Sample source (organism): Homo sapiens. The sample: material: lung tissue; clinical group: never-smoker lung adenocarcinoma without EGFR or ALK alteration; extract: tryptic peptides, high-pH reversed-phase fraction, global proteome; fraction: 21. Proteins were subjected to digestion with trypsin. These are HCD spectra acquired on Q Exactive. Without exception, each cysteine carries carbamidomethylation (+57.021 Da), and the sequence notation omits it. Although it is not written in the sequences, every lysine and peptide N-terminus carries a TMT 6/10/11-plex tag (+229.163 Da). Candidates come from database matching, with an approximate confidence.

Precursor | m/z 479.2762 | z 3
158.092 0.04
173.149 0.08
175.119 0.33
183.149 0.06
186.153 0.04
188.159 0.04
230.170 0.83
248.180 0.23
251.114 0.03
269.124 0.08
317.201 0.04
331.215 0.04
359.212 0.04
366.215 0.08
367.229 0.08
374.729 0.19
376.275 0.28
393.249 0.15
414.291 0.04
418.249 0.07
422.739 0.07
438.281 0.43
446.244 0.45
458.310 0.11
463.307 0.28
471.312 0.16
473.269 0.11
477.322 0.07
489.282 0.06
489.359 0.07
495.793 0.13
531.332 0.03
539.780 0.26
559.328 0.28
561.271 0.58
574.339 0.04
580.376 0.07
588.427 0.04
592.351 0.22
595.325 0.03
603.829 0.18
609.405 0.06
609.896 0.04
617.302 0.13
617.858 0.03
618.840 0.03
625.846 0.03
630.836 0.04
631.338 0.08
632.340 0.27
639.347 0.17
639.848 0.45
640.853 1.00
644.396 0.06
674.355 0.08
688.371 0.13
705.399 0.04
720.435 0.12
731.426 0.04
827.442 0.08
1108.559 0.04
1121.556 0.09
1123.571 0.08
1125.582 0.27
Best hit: SELERESK
Reliability: 99%
Mods: only the fixed ones | Theoretical neutral mass: 1434.8084 Da | Explained intensity: 34% | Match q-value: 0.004 | From protein: Sorting nexin-3 (SNX3, O60493) | Taxon: Homo sapiens | Stretches of unproven order: none
Peak labels: intact tag (230.17); b1 (317.20); y4-NH3++ (366.22); y4++ (374.73); y1 (376.28); a2 (418.25); b5++ (422.74); b2 (446.24); y2 (463.31); precursor-H2O+++ (473.27); y6++ (495.79); a3 (531.33); b3 (559.33); y3-H2O (574.34); y3 (592.35); b4 (688.37); y4-NH3 (731.43); b5-NH3 (827.44)